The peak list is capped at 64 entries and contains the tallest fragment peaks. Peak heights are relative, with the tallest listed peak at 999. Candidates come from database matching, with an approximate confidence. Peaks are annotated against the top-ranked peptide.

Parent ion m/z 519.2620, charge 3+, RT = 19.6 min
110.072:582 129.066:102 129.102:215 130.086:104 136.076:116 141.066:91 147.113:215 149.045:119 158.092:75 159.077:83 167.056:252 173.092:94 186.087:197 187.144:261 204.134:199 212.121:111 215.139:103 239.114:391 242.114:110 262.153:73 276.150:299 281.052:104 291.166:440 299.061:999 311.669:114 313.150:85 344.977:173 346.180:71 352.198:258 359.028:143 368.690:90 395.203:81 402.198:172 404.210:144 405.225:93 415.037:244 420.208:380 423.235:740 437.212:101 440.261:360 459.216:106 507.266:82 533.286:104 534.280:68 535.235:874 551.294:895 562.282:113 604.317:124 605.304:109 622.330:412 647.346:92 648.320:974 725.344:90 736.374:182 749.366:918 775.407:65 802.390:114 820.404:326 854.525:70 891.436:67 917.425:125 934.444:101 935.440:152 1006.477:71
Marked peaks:
* 147.113 = y1 +K
* 204.134 = y2 +G
* 291.166 = y3 +S
* 420.208 = y4 +E
* 535.235 = y5 +D
* 648.320 = y6 +L
* 749.366 = y7 +T
* 820.404 = y8 +A
* 934.444 = y9 +N
* 239.114 = b2 +HT
* 352.198 = b3 +I
* 423.235 = b4 +A
* 212.121 = b4++
* 551.294 = b5 +Q
* 276.150 = b5++
* 622.330 = b6 +A
* 311.669 = b6++
* 736.374 = b7 +N
* 368.690 = b7++
* 404.210 = b8++ +A
* 129.102 = y1-H2O
* 130.086 = y1-NH3
* 402.198 = y4-H2O
* 802.390 = y8-H2O
* 917.425 = y9-NH3
* 459.216 = y9-NH3++
* 405.225 = b4-H2O
* 533.286 = b5-H2O
* 604.317 = b6-H2O
* 605.304 = b6-NH3
* 395.203 = b8-H2O++
* 891.436 = b9-NH3
* 158.092 = internal-AN-CO
* 173.092 = internal-AT
* 186.087 = internal-AN
* 187.144 = internal-TI-CO
* 215.139 = internal-TI
* 110.072 = imm H
Ranked matches: {"HTIAQANATLDESGK": "99%"}
Monoisotopic mass: 1554.7638 Da | Mass error: +0.2 ppm | Share of listed intensity explained: 73% | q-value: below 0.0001 | Protein match: DNA-directed RNA polymerase subunit beta (rpoB, A1B015) | Residues: 638-652 | Taxon: Paracoccus denitrificans | Order taken from the database: H1-T2

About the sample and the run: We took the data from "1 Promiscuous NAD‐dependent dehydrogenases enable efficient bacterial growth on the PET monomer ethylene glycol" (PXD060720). organism=Paracoccus denitrificans SD1. Experimental condition: material: cells. Proteins were cut into peptides with trypsin. The peptide ions were fragmented by HCD; the mass spectrometer was Orbitrap Exploris 480.